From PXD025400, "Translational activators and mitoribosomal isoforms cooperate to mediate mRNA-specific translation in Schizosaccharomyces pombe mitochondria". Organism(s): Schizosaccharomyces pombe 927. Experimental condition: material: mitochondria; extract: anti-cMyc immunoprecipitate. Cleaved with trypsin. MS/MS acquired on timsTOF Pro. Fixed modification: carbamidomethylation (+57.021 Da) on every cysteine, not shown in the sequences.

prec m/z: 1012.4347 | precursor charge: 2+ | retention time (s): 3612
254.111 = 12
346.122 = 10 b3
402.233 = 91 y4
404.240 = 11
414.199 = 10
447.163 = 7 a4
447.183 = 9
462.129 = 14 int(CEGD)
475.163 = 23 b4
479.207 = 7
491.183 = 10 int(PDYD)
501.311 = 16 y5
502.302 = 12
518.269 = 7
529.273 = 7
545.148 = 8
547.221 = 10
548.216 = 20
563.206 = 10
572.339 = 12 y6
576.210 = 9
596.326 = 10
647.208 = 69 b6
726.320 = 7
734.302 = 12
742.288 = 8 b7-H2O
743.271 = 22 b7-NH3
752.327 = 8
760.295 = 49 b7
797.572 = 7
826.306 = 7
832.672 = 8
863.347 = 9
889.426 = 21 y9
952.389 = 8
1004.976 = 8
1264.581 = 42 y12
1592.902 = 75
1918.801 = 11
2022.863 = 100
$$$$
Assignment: NACEGDLPDYDSDAVPGTK - fairly high, 90%
Modified residues: only the fixed ones
Molecular formula: C83H126N22O35S
Theoretical neutral mass: 2022.8477 Da
Mass error: +3.5 ppm
Cleavages seen: 8 of 18
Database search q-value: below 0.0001
Observed mass: 2022.855 Da